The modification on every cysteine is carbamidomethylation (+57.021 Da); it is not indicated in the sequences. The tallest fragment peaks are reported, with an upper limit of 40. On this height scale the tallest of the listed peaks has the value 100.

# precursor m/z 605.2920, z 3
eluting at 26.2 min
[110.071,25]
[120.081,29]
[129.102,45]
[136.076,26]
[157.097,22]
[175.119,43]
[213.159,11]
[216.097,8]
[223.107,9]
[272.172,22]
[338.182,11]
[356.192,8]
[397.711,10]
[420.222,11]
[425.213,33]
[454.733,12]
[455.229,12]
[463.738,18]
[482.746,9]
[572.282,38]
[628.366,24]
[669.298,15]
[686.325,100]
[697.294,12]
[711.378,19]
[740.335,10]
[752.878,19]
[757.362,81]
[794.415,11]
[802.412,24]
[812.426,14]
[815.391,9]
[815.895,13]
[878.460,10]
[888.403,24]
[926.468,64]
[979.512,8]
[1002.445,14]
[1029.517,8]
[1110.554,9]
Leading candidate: SPLRQETNMANFSYR 99%
PTMs: none; Formula: C77H120N24O25S; Calculated monoisotopic mass: 1812.8577 Da; Backbone bonds with an ion: 10 of 14; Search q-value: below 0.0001; Protein match: Ras-associated and pleckstrin homology domains-containing protein 1 (RAPH1, Q70E73); Residues: 54-68; Taxon: Homo sapiens; Measured neutral mass: 1812.854 Da
Ion assignments:
ion	m/z
F immonium	120.081
Y immonium	136.076
a2	157.097
y1	175.119
int(TN)	216.097
y2	338.182
b6++	356.192
b7-H2O++	397.711
y3	425.213
b8-H2O++	454.733
b8-NH3++	455.229
b8++	463.738
y4	572.282
y5-NH3	669.298
y5	686.325
b6	711.378
y6-NH3	740.335
y6	757.362
b7-H2O	794.415
b7	812.426
y13++	815.391
y13++ iso1	815.895
y7	888.403
b8	926.468
y8	1002.445

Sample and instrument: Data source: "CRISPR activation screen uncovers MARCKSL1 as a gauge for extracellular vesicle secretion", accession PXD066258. The sample material stems from Homo sapiens. For digestion, trypsin was used. Fragmentation: HCD.